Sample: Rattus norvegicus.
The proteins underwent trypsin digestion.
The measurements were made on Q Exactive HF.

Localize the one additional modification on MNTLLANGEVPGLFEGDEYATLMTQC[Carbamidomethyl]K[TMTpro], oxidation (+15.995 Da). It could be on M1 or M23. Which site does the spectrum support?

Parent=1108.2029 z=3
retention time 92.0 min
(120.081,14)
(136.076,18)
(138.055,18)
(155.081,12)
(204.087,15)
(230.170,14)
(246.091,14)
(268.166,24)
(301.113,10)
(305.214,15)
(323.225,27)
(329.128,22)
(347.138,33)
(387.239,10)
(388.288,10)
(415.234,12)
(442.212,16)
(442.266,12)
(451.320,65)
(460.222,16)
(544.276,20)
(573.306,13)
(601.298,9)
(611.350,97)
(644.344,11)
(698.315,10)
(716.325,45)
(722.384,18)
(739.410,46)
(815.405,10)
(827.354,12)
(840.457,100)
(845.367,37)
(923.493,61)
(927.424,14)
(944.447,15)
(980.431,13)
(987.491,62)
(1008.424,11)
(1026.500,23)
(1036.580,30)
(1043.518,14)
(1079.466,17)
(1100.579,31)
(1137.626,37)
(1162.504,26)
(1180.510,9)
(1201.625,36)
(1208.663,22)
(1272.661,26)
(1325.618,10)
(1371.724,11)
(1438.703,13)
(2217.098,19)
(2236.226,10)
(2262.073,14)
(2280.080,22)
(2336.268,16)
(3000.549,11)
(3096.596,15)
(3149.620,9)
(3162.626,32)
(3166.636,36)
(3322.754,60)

The fragment evidence, b3 at 347.138, y5 at 987.491 and y7 at 1201.625, agrees with M23 but not with M1. So it is M23: MNTLLANGEVPGLFEGDEYATLM[Oxidation]TQC[Carbamidomethyl]K[TMTpro].

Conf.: high
Interpreted peaks: 120.081 (Imm-F), 136.076 (Imm-Y), 155.081 (PG internal), 246.091 (b2), 268.166 (PGL internal), 301.113 (NGE internal), 305.214 (cleaved tag), 329.128 (b3-H2O), 347.138 (b3), 415.234 (PGLF internal), 442.212 (b4-H2O), 442.266 (NTLL internal), 451.320 (y1), 460.222 (b4), 544.276 (PGLFE internal), 573.306 (b5), 601.298 (PGLFEG internal), 611.350 (y2), 644.344 (b6), 722.384 (y3-NH3), 739.410 (y3), 815.405 (b8), 840.457 (y4), 923.493 (y5-CH4SO), 927.424 (b9-NH3), 944.447 (b9), 987.491 (y5), 1026.500 (b10-NH3), 1036.580 (y6-CH4SO), 1043.518 (b10), 1100.579 (y6), 1137.626 (y7-CH4SO), 1201.625 (y7), 1208.663 (y8-CH4SO), 1272.661 (y8), 1371.724 (y9-CH4SO), 2262.073 (y17-H2O), 2280.080 (y17)